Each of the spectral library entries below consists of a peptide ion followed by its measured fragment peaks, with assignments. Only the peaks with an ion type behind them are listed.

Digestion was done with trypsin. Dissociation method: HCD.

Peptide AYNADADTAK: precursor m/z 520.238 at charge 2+
    Peak: 129.10 / 28 (y(1)-H2O)
    Peak: 130.09 / 14 (y(1)-NH3)
    Peak: 136.08 / 49 (imm. Y)
    Peak: 147.11 / 25 (y(1))
    Peak: 207.11 / 100 (a(2))
    Peak: 235.11 / 28 (b(2))
    Peak: 319.20 / 17 (y(3))
    Peak: 505.26 / 14 (y(5))
    Peak: 620.29 / 16 (y(6))
    Peak: 691.33 / 30 (y(7))
    Peak: 788.35 / 14 (y(8)-NH3)
    Peak: 805.37 / 93 (y(8))
Estimated confidence: near certain, 99%

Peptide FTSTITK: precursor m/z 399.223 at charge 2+
    Peak: 74.06 / 8 (imm. T)
    Peak: 84.08 / 27 (imm. K-NH3)
    Peak: 86.10 / 31 (imm. L/I)
    Peak: 120.08 / 100 (imm. F)
    Peak: 129.10 / 75 (y(1)-H2O)
    Peak: 130.09 / 23 (y(1)-NH3)
    Peak: 147.11 / 39 (y(1))
    Peak: 221.13 / 29 (a(2))
    Peak: 230.15 / 5 (y(2)-H2O)
    Peak: 248.16 / 28 (y(2))
    Peak: 249.12 / 12 (b(2))
    Peak: 361.24 / 8 (y(3))
    Peak: 462.29 / 8 (y(4))
    Peak: 549.32 / 33 (y(5))
    Peak: 650.37 / 28 (y(6))
Estimated confidence: near certain, 99%

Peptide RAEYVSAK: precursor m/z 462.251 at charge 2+
    Peak: 84.08 / 25 (imm. K-NH3)
    Peak: 129.10 / 100 (y(1)-H2O)
    Peak: 130.09 / 48 (y(1)-NH3)
    Peak: 136.08 / 9 (imm. Y)
    Peak: 147.11 / 94 (y(1))
    Peak: 159.08 / 7 (int. SA)
    Peak: 200.14 / 11 (y(2)-H2O)
    Peak: 201.12 / 5 (y(2)-NH3)
    Peak: 218.15 / 41 (y(2))
    Peak: 258.14 / 5 (int. VSA)
    Peak: 305.18 / 31 (y(3))
    Peak: 344.67 / 11 (b(6)-H2O 2+)
    Peak: 353.68 / 8 (b(6) 2+)
    Peak: 357.19 / 24 (b(3))
    Peak: 453.74 / 33 (parent-NH3 2+)
    Peak: 520.25 / 55 (b(4))
    Peak: 550.28 / 90 (y(5)-NH3)
    Peak: 591.32 / 34 (a(5))
    Peak: 619.32 / 43 (b(5))
    Peak: 688.34 / 34 (b(6)-H2O)
    Peak: 706.35 / 63 (b(6))
    Peak: 749.39 / 69 (a(7))
    Peak: 777.39 / 53 (b(7))
Estimated confidence: near certain, 99%